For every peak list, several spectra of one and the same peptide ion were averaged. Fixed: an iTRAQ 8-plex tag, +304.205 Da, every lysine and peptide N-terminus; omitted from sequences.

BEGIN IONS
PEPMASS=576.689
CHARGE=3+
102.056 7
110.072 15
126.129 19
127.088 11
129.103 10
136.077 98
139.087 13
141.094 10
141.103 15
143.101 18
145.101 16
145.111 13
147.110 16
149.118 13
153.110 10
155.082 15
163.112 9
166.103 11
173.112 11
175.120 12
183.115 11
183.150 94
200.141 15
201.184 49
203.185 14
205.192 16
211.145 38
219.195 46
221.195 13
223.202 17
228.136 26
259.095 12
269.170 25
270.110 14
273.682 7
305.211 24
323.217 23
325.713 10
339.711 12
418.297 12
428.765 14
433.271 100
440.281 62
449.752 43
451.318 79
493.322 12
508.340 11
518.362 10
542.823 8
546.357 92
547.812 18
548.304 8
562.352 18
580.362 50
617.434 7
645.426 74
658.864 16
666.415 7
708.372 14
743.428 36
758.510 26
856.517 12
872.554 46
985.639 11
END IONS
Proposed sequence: QIVLNLYEK
Probability: 99%
Close rivals: none
Mods: only the fixed ones
Formula: C66[13C]14H134N18[15N]2O21
Calculated mass: 1727.0443 Da
Intensity explained: 50%
Protein match: Uncharacterized protein YheO (yheO, P64624)
Organism: Escherichia coli
Peak assignments:
* 451.318 = y1+
* 580.362 = y2+
* 743.428 = y3+
* 856.517 = y4+
* 433.271 = b1+
* 546.357 = b2+
* 645.426 = b3+
* 758.510 = b4+
* 872.554 = b5+
* 985.639 = b6+
* 562.352 = y2-H2O+
* 518.362 = a2+
* 617.434 = a3+
* 200.141 = internal-LN-CO
* 228.136 = internal-LN
* 440.281 = internal-IVLN
* 102.056 = Imm-E
* 136.077 = Imm-Y
* 305.211 = intact tag

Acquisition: Organism of origin: Escherichia coli. Fragmentation technique: HCD.